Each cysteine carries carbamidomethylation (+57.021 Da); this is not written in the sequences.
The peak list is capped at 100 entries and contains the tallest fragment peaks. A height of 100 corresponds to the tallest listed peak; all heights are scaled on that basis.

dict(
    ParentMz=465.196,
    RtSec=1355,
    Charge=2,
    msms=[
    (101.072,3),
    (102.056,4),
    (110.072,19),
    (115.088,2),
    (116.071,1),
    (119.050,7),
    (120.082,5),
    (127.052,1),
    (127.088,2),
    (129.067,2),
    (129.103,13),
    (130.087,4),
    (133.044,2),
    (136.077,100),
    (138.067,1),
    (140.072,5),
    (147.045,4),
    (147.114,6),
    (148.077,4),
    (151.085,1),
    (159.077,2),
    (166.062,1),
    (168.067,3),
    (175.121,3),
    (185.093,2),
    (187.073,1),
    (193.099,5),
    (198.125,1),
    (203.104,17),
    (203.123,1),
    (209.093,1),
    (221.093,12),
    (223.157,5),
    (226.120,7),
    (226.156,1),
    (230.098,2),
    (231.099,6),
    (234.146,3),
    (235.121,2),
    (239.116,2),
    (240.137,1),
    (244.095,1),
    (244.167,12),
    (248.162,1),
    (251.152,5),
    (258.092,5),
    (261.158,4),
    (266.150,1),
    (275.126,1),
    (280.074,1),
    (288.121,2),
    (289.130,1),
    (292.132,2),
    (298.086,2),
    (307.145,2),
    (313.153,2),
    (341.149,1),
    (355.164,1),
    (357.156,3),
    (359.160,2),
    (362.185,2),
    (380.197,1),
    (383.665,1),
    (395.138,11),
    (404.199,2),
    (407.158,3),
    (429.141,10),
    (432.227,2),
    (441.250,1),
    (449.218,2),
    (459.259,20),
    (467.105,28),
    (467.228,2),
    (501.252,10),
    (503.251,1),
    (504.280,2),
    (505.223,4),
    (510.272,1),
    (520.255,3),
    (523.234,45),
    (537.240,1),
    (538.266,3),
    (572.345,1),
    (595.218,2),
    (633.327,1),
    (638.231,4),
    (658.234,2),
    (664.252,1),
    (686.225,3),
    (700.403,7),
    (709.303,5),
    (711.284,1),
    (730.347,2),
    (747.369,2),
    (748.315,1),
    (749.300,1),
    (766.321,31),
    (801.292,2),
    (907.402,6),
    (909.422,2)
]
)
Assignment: YGADPCPK with a sodium ion in place of a proton (+21.982 Da); the site is not settled
Reliability: 0.90
Measured neutral mass: 928.377 Da
Fragment assignments:
  147.114 y1
  244.167 y2
  404.199 y3
  501.252 y4
  709.303 y6
  766.321 y7
  383.665 y7 2+
  221.093 b2
  292.132 b3
  429.141 b4
  686.225 b6
  129.103 y1-H2O
  130.087 y1-NH3
  226.156 y2-H2O
  748.315 y7-H2O
  749.300 y7-NH3
  193.099 a2
  658.234 a6
  133.044 imm C(cam)
  136.077 imm Y

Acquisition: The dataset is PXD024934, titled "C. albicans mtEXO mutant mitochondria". Organism(s): Candida albicans. The study examines how loss of the main mitochondrial RNA-degrading complex (mtEXO) changes the mitochondrial proteome of Candida albicans. Proteins from mitochondria isolated from mutant and control strains were compared by LC-MS/MS. Sample details: material: isolated mitochondria; extract: FASP trypsin digest. Proteins were digested with trypsin. Instrument = LTQ Orbitrap Elite; fragmentation = HCD.